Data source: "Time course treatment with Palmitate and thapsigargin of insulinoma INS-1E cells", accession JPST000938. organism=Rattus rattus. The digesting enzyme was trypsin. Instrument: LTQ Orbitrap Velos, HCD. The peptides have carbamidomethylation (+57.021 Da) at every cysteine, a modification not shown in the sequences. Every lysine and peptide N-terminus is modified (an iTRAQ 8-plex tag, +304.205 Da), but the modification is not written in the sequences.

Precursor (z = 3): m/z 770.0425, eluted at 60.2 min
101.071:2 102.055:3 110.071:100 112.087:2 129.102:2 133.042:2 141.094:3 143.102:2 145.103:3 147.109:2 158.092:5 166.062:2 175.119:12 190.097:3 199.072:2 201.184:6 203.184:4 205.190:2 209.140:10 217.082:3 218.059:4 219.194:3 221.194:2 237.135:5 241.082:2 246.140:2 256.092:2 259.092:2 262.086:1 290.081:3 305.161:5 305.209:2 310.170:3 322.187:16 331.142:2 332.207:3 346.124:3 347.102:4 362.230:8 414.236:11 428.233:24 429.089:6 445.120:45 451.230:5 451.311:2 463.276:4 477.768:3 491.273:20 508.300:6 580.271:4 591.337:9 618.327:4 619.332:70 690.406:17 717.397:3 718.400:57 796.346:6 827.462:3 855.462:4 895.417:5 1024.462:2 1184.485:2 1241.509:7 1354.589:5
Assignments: 175.119 [y1 +R] | 322.187 [y2 +F] | 451.230 [y3 +E] | 580.271 [y4 +E] | 796.346 [y6 +SE] | 895.417 [y7 +V] | 1024.462 [y8 +E] | 1184.485 [y9 +C] | 1241.509 [y10 +G] | 1354.589 [y11 +L] | 362.230 [b1 +G] | 491.273 [b2 +E] | 619.332 [b3 +Q] | 718.400 [b4 +V] | 855.462 [b5 +H] | 428.233 [b5 2+] | 477.768 [b6 2+ +V] | 158.092 [y1-NH3] | 305.161 [y2-NH3] | 463.276 [a2] | 591.337 [a3] | 690.406 [a4] | 827.462 [a5] | 199.072 [SE-H2O internal] | 209.140 [VH-CO internal] | 217.082 [SE internal] | 218.059 [GC internal] | 237.135 [VH internal] | 241.082 [EE-H2O internal] | 259.092 [EE internal] | 262.086 [CE-CO internal] | 290.081 [CE internal] | 331.142 [LGC internal] | 346.124 [SEE internal] | 347.102 [GCE internal] | 101.071 [immonium Q] | 102.055 [immonium E] | 110.071 [immonium H] | 112.087 [immonium R-NH3] | 133.042 [immonium C(cam)] | 305.209 [tag ion]
Best hit: GEQVHVLGCEVSEEEFR 0.99
Elemental formula: C91[13C]7H154N27[15N]O34S; Mass error: -2.2 ppm; Intensity explained: 79%; Backbone bonds with an ion: 15 of 16; Source protein: Elongator complex protein 5 (Elp5, Q6IUP3); Protein positions: 55-71; Neutral mass: 2307.106 Da